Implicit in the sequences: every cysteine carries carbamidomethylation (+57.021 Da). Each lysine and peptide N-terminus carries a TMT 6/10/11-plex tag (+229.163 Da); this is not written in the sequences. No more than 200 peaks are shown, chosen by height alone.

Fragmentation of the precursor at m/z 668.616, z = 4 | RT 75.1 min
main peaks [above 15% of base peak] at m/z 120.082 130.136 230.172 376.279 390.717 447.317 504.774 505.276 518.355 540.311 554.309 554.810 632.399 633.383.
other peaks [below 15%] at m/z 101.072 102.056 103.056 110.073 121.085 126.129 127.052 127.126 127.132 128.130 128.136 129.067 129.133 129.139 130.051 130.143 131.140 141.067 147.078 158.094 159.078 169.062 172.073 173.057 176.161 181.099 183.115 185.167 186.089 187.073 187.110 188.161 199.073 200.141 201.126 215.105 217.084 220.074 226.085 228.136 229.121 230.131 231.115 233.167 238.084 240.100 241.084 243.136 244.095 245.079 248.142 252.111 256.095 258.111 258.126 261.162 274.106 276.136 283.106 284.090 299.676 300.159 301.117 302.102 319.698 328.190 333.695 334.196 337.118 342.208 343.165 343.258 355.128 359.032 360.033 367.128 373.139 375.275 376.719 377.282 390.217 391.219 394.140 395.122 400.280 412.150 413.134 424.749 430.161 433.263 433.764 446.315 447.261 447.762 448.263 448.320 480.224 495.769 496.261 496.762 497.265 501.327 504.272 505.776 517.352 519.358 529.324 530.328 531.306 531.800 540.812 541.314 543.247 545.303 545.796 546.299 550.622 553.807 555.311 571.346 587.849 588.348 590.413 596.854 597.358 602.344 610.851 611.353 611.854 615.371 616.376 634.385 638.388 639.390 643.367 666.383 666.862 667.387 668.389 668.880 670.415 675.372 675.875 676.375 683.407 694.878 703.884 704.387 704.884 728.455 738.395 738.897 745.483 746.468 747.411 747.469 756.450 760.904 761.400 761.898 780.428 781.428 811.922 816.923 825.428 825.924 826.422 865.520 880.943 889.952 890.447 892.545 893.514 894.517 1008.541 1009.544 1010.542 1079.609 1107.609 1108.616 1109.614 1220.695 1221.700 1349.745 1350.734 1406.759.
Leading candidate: LGEHNIDVLEGGEQFIDAEK [90%]
PTMs: only the fixed ones
Calculated monoisotopic mass: 2670.3907 Da
Intensity explained: 73%
Cleavages seen: 13 of 19
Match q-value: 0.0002
Precursor neutral mass: 2670.435 Da
Order taken from the database: G12-E13, Q14-E19
Peak labels:
mz,ion
504.774,b(7)++
120.082,immonium F
554.309,b(8)++
505.276,b(7)++ isotope
390.717,b(5)++
376.279,y(1)+
554.810,b(8)++ isotope
230.172,cleaved tag
540.311,y(7)++
130.136,tag reporter
447.261,b(6)++
128.136,tag reporter
127.132,tag reporter
1008.541,b(7)+
129.139,tag reporter
610.851,b(9)++
333.695,b(4)++
529.324,b(3)+
505.776,b(7)++ 2nd isotope
391.219,b(5)++ isotope
675.372,b(10)++
128.130,tag reporter
130.143,tag reporter
102.056,immonium E
131.140,tag reporter
127.126,tag reporter
126.129,tag reporter
129.133,tag reporter
666.383,b(4)+
101.072,immonium Q
110.073,immonium H
555.311,b(8)++ 2nd isotope
1107.609,b(8)+
675.875,b(10)++ isotope
540.812,y(7)++ isotope
496.261,b(7)-NH3++
1009.544,b(7)+ isotope
780.428,b(5)+
611.353,b(9)++ isotope
447.762,b(6)++ isotope
233.167,internal-FI-CO
703.884,b(11)++
1220.695,b(9)+
893.514,b(6)+
121.085,immonium F isotope
228.136,internal-NI
1108.616,b(8)+ isotope
704.387,b(11)++ isotope
495.769,b(7)-H2O++
243.136,internal-LE
377.282,y(1)+ isotope
1221.700,b(9)+ isotope
248.142,internal-QF-CO
240.100,internal-EQ-H2O
334.196,b(4)++ isotope
343.258,b(1)+
226.085,internal-EGG-H2O
496.762,b(7)-NH3++ isotope
530.328,b(3)+ isotope
244.095,internal-EGG
781.428,b(5)+ isotope
894.517,b(6)+ isotope
501.327,a(3)+
638.388,a(4)+
1349.745,b(10)+
611.854,b(9)++ 2nd isotope
667.387,b(4)+ isotope
300.159,internal-LEG
200.141,internal-NI-CO
373.139,internal-EGGE
545.303,b(8)-H2O++
276.136,internal-QF
169.062,internal-GE-H2O
229.121,internal-ID
865.520,a(6)+
1079.609,y(7)+
676.375,b(10)++ 2nd isotope
258.111,internal-EQ
541.314,y(7)++ 2nd isotope
343.165,internal-NID
261.162,internal-FI
215.105,internal-DV
704.884,b(11)++ 2nd isotope
694.878,b(11)-H2O++
400.280,b(2)+
187.110,internal-DV-CO
545.796,b(8)-NH3++
1010.542,b(7)+ 2nd isotope
187.073,internal-GE
1109.614,b(8)+ 2nd isotope
342.208,internal-VLE
480.224,internal-HNID
448.263,b(6)++ 2nd isotope
328.190,internal-IDV
252.111,internal-HN
666.862,b(10)-NH3++
159.078,internal-GE-CO
546.299,b(8)-NH3++ isotope
639.390,a(4)+ isotope
1406.759,b(11)+
602.344,b(9)-NH3++
201.126,internal-ID-CO
497.265,b(7)-NH3++ 2nd isotope

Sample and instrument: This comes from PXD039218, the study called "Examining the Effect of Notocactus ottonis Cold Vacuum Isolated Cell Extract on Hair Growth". Proteins were digested with trypsin. Instrument and fragmentation method: Q Exactive, HCD.